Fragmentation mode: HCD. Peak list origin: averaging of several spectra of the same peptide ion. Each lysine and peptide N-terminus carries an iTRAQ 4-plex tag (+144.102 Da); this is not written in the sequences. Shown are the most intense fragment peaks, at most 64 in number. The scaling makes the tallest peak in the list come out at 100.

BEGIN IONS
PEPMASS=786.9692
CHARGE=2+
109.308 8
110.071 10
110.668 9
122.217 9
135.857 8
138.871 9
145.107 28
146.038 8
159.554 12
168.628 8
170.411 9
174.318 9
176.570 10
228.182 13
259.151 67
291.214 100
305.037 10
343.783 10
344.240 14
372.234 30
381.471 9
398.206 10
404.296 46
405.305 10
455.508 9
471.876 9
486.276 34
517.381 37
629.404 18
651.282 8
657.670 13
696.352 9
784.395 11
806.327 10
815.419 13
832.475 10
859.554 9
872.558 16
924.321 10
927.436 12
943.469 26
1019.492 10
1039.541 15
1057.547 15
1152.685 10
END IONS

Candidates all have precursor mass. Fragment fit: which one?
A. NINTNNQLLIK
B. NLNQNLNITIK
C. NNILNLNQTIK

A (NINTNNQLLIK). For the b and y ions, the match counts are 9 for A, 5 for B and 4 for C.

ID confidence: 99%
Peaks accounted for: 145.11 -> intact tag | 259.15 -> b1 | 291.21 -> y1 | 344.24 -> a2 | 372.23 -> b2 | 404.30 -> y2 | 405.31 -> y2 iso1 | 486.28 -> b3 | 517.38 -> y3 | 815.42 -> b6 | 872.56 -> y6 | 943.47 -> b7